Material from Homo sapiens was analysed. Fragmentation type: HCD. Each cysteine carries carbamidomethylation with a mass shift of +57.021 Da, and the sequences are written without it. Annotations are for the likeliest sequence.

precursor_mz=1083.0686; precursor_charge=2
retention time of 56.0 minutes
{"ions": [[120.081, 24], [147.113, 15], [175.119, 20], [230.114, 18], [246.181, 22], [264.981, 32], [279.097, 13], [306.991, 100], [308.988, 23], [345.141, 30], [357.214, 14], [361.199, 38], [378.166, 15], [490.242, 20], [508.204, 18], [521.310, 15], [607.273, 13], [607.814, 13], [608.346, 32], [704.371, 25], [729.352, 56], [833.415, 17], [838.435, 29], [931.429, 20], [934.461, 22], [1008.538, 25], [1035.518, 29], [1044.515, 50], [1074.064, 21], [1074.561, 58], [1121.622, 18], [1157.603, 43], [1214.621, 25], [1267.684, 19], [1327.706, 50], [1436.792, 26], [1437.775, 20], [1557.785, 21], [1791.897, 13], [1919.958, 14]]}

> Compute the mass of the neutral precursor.
The calculation (m/z − 1.00728) × 2 returns 2164.123 Da.

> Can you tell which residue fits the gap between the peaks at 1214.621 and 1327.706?
The two peaks differ by 113.085; this matches leucine or isoleucine (L/I), residue mass 113.084.

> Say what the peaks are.
F immonium = 120.081, y1 = 147.113, y2 = 246.181, y3-NH3 = 357.214, y4 = 521.310, b12²⁺ = 607.814, y5 = 608.346, b7 = 729.352, y7 = 838.435, b9 = 931.429, y9 = 1008.538, b10 = 1044.515, parent-H2O²⁺ = 1074.064, parent-NH3²⁺ = 1074.561, y10 = 1121.622, b11 = 1157.603, b12 = 1214.621, b13 = 1327.706, y13 = 1436.792, b15 = 1557.785, b17 = 1791.897, b18 = 1919.958

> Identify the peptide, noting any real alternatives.
1. REGTIGDMAILGITESFQVK (very strong)